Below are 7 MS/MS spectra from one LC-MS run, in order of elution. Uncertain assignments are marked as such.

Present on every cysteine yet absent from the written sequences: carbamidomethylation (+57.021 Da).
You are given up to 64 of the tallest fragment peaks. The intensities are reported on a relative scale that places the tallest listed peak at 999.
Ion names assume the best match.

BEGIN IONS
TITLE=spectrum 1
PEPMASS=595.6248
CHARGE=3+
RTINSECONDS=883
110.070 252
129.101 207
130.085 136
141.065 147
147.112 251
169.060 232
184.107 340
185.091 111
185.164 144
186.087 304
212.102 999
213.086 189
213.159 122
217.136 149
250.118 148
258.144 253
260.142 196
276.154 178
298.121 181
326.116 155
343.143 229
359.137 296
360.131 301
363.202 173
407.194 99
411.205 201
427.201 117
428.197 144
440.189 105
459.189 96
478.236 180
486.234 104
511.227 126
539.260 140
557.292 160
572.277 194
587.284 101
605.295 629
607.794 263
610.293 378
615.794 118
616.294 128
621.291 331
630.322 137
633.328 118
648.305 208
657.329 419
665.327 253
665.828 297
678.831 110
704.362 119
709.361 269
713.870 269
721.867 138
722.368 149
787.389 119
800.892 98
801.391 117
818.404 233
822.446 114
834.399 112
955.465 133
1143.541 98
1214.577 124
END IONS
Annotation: 110.070 = imm(H), 129.101 = y1-H2O, 130.085 = y1-NH3, 147.112 = y1, 184.107 = a2, 185.164 = int IV-CO, 212.102 = b2, 213.159 = int IV, 258.144 = y2-H2O, 276.154 = y2, 359.137 = b3, 407.194 = y3, 440.189 = int STHN, 459.189 = int PTME, 478.236 = y8^2+, 572.277 = y10^2+, 587.284 = y5-H2O, 605.295 = y5, 607.794 = y11^2+, 657.329 = y12^2+, 704.362 = y6, 713.870 = y13^2+, 787.389 = y14^2+, 818.404 = y7, 955.465 = y8, 1143.541 = y10, 1214.577 = y11
Rank 1: (+26.02)-ANM(+15.99)IVASTHNVPTMEK
Confidence: likely
Alternatives: none found

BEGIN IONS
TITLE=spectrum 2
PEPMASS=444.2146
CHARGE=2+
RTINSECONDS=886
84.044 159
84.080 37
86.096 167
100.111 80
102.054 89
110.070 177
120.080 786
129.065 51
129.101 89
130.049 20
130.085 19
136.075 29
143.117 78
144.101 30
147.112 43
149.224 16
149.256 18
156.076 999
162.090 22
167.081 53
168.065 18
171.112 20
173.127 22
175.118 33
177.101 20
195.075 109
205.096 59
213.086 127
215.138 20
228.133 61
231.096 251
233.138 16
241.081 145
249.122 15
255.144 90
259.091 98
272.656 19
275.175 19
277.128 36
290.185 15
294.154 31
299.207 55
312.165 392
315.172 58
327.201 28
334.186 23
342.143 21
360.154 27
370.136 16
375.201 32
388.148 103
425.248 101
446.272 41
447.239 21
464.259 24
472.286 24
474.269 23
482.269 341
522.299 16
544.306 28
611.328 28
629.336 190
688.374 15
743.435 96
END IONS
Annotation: 84.044 = imm(E-H2O), 86.096 = imm(L/I), 102.054 = a1, 110.070 = imm(H), 120.080 = imm(F), 143.117 = int GI-CO, 156.076 = y1, 171.112 = int GI, 177.101 = int FG-CO, 205.096 = int FG, 228.133 = int GIG, 231.096 = a2, 241.081 = b2-H2O, 255.144 = y2, 259.091 = b2, 294.154 = y3-H2O, 312.165 = y3, 315.172 = y6^2+, 327.201 = int GIGV, 375.201 = int FGIG, 388.148 = b3-H2O, 425.248 = y4, 482.269 = y5, 629.336 = y6
Rank 1: EEFGIGVH
Confidence: near certain
Alternatives: none found
Elemental formula: C40H58N10O13 | Share of listed intensity explained: 76%

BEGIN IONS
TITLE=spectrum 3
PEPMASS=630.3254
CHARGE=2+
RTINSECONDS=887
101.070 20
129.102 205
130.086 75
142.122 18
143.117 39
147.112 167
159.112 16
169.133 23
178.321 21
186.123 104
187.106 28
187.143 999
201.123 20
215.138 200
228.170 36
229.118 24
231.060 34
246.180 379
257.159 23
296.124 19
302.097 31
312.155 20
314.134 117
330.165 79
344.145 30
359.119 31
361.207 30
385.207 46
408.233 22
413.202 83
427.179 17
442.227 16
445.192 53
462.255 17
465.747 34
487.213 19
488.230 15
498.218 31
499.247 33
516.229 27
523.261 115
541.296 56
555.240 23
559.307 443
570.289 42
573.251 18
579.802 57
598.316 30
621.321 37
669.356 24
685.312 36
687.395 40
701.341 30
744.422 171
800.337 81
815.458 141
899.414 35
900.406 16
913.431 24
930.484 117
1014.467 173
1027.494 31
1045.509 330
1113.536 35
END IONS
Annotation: 129.102 = y1-H2O, 130.086 = y1-NH3, 147.112 = y1, 186.123 = int GK, 187.143 = a2, 201.123 = int LD-CO, 215.138 = b2, 228.170 = y2-H2O, 229.118 = int LD, 231.060 = int DD, 246.180 = y2, 257.159 = int AGK, 296.124 = int PTD-H2O, 302.097 = int DDA, 312.155 = b3-H2O, 314.134 = int PTD, 330.165 = b3, 344.145 = int LDD, 359.119 = int DDAG, 361.207 = y3, 408.233 = y8^2+, 413.202 = int PTDV, 427.179 = b4-H2O, 442.227 = int KPTD, 445.192 = b4, 462.255 = y4, 465.747 = y9^2+, 488.230 = a5, 498.218 = b5-H2O, 516.229 = b5, 523.261 = y10^2+, 541.296 = y5-H2O, 555.240 = b6-H2O, 559.307 = y5, 573.251 = b6, 579.802 = y11^2+, 621.321 = parent-H2O^2+, 687.395 = y6, 701.341 = b7, 744.422 = y7, 815.458 = y8, 930.484 = y9, 1014.467 = b10, 1027.494 = y10-H2O, 1045.509 = y10, 1113.536 = b11
Rank 1: TLDDAGKPTDVK
Confidence: near certain
Alternatives: none found
Elemental formula: C53H90N14O21 | Share of listed intensity explained: 90%

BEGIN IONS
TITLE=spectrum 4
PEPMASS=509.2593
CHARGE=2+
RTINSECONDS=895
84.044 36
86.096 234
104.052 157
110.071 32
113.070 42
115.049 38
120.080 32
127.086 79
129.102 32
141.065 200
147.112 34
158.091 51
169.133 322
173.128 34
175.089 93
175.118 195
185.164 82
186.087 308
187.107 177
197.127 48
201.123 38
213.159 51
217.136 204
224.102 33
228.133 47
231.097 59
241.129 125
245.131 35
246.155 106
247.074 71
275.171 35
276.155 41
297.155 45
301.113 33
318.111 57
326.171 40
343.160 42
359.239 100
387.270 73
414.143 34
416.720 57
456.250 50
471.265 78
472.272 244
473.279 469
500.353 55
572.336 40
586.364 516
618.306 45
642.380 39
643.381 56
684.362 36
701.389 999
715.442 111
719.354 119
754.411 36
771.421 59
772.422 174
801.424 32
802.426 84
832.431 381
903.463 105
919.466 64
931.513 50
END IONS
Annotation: 86.096 = imm(L/I), 104.052 = imm(M), 115.049 = b2, 158.091 = a3, 175.118 = y1, 186.087 = b3, 228.133 = int IN, 246.155 = y2, 247.074 = int MD, 318.111 = int AMD, 343.160 = int DIN, 359.239 = y3, 414.143 = b5-H2O, 416.720 = y7^2+, 456.250 = y4-NH3, 473.279 = y4, 586.364 = y5, 684.362 = y6-NH3, 701.389 = y6, 832.431 = y7, 903.463 = y8
Rank 1: GGAMDINLAR
Confidence: toss-up
Alternatives: GGAMDLNLAR (toss-up)

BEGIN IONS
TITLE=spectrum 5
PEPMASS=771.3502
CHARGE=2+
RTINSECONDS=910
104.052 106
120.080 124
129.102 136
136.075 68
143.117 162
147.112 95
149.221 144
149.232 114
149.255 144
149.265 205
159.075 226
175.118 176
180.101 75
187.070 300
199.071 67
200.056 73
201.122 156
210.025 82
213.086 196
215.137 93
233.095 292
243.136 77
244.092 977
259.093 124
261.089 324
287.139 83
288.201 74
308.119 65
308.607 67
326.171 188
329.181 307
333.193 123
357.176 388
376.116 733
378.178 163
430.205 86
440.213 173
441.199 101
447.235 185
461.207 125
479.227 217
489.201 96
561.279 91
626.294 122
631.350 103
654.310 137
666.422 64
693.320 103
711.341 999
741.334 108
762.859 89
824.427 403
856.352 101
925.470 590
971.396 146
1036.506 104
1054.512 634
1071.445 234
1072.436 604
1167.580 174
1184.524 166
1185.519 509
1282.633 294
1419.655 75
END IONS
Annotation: 120.080 = imm(F), 129.102 = y1-H2O, 147.112 = y1, 159.075 = a2, 187.070 = b2, 201.122 = y2-NH3, 244.092 = b3, 329.181 = a4, 357.176 = b4, 378.178 = y3, 479.227 = y4, 626.294 = y5, 1071.445 = y9, 1184.524 = y10, 1185.519 = y10 isotope
Rank 1: DAGIITDDNFTCAK at M+1
Confidence: very likely
Alternatives: none found
Elemental formula: C64H101N17O25S | Share of listed intensity explained: 30%

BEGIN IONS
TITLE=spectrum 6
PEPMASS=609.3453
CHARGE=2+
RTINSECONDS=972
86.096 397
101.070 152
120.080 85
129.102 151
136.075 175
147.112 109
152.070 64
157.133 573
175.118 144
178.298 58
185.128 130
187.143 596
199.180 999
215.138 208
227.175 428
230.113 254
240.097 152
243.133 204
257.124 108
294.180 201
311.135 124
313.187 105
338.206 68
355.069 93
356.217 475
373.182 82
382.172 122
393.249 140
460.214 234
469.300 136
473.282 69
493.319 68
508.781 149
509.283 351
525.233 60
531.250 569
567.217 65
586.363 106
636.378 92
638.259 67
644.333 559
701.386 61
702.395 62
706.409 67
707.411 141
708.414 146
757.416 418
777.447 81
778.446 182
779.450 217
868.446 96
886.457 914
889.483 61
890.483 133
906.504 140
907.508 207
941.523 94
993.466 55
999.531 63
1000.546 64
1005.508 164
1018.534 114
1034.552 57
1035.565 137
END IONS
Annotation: 86.096 = imm(L/I), 101.070 = imm(Q), 120.080 = imm(F), 129.102 = y1-H2O, 147.112 = y1, 157.133 = a2, 185.128 = b2, 294.180 = y2, 313.187 = b3, 393.249 = y3, 706.409 = y6, 777.447 = y7, 906.504 = b9-H2O
Rank 1: AIQQAAE(+14.02)VVFK
Confidence: toss-up
Alternatives: AIQQAAEVIFK (long shot)

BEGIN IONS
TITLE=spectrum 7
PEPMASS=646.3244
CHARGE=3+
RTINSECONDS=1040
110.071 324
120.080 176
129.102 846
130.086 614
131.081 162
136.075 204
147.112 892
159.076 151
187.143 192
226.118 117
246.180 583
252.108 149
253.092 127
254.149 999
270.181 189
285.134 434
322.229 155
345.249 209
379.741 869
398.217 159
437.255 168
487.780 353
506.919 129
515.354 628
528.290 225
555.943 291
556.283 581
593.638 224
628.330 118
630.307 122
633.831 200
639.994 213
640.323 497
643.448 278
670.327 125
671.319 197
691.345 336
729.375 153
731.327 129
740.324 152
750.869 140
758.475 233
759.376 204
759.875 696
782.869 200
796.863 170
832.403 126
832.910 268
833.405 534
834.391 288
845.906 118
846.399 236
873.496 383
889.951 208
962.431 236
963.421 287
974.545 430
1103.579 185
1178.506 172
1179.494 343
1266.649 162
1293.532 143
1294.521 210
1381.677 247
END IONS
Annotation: 110.071 = imm(H), 120.080 = imm(F), 129.102 = y1-H2O, 130.086 = y1-NH3, 131.081 = a2, 136.075 = imm(Y), 147.112 = y1, 159.076 = b2, 246.180 = y2, 253.092 = int HN(+0.98), 254.149 = b3-H2O, 270.181 = int GIV, 285.134 = int FH, 322.229 = y6^2+, 345.249 = y3, 379.741 = y7^2+, 398.217 = int LFH, 437.255 = y8^2+, 487.780 = y9^2+, 515.354 = y5, 528.290 = a5, 555.943 = y14^3+, 556.283 = b5, 593.638 = y15^3+, 633.831 = y11^2+, 640.323 = parent-H2O^3+, 643.448 = y6, 671.319 = b6, 691.345 = y12^2+, 731.327 = b13-H2O^2+, 740.324 = b13^2+, 750.869 = y13-H2O^2+, 758.475 = y7, 759.875 = y13^2+, 796.863 = b14^2+, 833.405 = y14^2+, 846.399 = b15^2+, 873.496 = y8, 889.951 = y15^2+, 963.421 = b8, 974.545 = y9, 1103.579 = y10, 1179.494 = b10, 1266.649 = y11, 1294.521 = b11, 1381.677 = y12
Rank 1: GTLFHN(+0.98)YETDDKGIVVK
Confidence: near certain
Alternatives: none found
Elemental formula: C87H133N21O29 | Share of listed intensity explained: 84%

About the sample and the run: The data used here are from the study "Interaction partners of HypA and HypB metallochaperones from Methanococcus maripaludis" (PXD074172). Species of origin: Methanococcus maripaludis. The sample: material: Strep-Tactin affinity-purified protein complexes. Digestion of the proteins employed trypsin. What were the spectra measured on? Orbitrap Fusion Lumos.